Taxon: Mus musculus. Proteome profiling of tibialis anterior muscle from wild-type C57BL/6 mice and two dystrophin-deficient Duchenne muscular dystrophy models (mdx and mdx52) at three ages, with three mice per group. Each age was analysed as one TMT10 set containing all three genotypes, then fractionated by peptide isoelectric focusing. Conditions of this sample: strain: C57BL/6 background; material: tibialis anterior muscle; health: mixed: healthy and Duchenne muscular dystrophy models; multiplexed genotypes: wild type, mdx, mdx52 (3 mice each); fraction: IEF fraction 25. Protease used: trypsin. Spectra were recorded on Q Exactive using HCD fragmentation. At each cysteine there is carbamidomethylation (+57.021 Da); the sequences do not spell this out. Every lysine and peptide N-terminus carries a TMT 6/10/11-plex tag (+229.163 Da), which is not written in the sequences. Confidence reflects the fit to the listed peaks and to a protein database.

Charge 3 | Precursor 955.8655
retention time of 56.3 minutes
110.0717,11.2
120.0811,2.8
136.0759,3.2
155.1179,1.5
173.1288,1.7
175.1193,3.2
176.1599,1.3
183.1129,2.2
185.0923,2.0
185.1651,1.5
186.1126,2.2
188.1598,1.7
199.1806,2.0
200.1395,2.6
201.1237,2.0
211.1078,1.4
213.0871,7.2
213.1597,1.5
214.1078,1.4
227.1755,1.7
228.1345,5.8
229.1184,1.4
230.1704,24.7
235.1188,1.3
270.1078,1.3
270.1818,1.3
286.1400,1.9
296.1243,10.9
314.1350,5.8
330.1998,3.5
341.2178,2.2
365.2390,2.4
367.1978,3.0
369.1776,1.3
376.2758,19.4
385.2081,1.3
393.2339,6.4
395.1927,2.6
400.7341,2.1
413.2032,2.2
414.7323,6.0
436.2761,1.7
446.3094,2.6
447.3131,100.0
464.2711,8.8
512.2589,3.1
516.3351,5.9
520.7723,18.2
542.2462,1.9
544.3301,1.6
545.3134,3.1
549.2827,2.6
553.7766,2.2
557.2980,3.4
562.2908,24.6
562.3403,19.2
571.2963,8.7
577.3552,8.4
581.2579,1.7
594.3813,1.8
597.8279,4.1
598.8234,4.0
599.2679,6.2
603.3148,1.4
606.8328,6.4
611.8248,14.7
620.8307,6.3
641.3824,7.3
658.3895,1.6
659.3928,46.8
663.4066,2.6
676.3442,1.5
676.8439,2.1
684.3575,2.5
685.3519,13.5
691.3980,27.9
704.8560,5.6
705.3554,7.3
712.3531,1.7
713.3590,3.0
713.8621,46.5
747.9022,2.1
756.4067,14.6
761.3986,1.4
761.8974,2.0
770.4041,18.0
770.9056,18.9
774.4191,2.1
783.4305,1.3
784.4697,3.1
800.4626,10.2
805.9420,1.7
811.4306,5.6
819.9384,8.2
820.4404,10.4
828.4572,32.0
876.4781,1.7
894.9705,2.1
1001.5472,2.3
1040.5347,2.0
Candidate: YALNHPDTVEGLVLINIDPN[Deamidated]AK (very strong, 99%)
Mods: deamidation on N20
Formula: C124[13C]8H211N29[15N]2O39
Mass error: +2.0 ppm
Backbone bonds with an ion: 19 of 21
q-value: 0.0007
Neutral mass: 2864.575 Da
Peak assignments: 110.07 [imm H] | 136.08 [imm Y] | 173.13 [int. TV-28] | 183.11 [int. TV-18] | 185.09 [int. PD-28] | 185.17 [int. LV-28] | 199.18 [int. LI-28] | 200.14 [int. LN-28] | 201.12 [int. TV] | 211.11 [int. VE-18] | 213.09 [int. PD] | 213.16 [int. LV] | 227.18 [int. LI] | 228.13 [int. LN] | 229.12 [int. VE] | 230.17 [tag ion] | 235.12 [int. HP] | 270.18 [int. GLV] | 286.14 [int. VEG] | 296.12 [int. PDT-18] | 314.14 [int. PDT] | 330.20 [y4^2] | 341.22 [int. LIN] | 365.24 [a1] | 376.28 [y1] | 393.23 [b1] | 413.20 [int. PDTV] | 414.73 [b5^2] | 436.28 [a2] | 447.31 [y2] | 464.27 [b2] | 512.26 [b7-17^2] | 520.77 [b7^2] | 542.25 [int. PDTVE] | 544.33 [y3-18] | 545.31 [y3-17] | 562.29 [b8-18^2] | 562.34 [y3] | 571.30 [b8^2] | 577.36 [b3] | 599.27 [int. PDTVEG] | 611.82 [b9-18^2] | 620.83 [b9^2] | 641.38 [y4-18] | 659.39 [y4] | 663.41 [a4] | 676.34 [b10-18^2] | 676.84 [b10-17^2] | 685.35 [b10^2] | 691.40 [b4] | 704.86 [b11-18^2] | 705.36 [b11-17^2] | 713.86 [b11^2] | 756.41 [y5-18] | 761.40 [b12-18^2] | 761.90 [b12-17^2] | 770.40 [b12^2] | 770.91 [b12^2 M+1] | 774.42 [y5] | 800.46 [a5] | 811.43 [b5-17] | 819.94 [b13^2] | 820.44 [b13^2 M+1] | 828.46 [b5] | 876.48 [b14^2] | 1001.55 [y7] | 1040.53 [b7]